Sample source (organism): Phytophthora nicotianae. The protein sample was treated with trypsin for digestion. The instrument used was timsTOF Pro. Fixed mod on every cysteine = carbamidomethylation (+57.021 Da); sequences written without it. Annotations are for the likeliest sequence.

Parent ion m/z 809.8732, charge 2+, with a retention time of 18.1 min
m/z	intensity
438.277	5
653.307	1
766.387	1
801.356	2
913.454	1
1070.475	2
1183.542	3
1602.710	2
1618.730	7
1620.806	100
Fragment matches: {"y6": 766.387, "y7": 913.454, "prec-NH3++": 801.356, "prec": 1618.730}
Possible sequences:
#1 SSAASSSGAFLTM(+15.99)ETR (0.60)
#2 another sequence or form (0.40)
Precursor neutral mass: 1617.732 Da